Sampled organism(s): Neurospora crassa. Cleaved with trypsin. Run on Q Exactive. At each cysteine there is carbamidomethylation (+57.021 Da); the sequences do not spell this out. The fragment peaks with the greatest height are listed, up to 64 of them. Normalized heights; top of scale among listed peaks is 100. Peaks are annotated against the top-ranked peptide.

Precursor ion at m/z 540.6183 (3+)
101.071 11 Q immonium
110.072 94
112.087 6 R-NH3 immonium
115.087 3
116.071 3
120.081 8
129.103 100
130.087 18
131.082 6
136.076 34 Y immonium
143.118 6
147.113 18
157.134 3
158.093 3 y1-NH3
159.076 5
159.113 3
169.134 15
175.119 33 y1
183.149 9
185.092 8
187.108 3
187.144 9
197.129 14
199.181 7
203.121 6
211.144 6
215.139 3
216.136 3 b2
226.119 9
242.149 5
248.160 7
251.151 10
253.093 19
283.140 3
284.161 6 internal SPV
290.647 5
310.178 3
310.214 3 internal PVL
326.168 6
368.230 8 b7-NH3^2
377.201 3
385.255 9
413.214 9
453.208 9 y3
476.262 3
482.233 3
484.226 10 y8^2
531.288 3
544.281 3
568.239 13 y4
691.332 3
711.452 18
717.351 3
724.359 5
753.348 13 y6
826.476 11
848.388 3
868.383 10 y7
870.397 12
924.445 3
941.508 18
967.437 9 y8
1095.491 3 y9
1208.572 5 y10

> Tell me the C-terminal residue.
Residue: arginine (R).

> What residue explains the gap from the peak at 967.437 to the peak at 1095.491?
Between the peaks lies a gap of 128.054, matching glutamine (Q), for which the residue mass is 128.059.

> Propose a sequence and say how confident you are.
KSPVLQVDGKDYDR
Probability correct: 0.99

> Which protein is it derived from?
protein disulfide-isomerase (NCU00813, Q7SEC1), residues 28 to 41.

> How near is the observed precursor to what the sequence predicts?
The deviation from the calculated m/z of 540.6178 is +1.0 ppm.

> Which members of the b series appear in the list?
b2.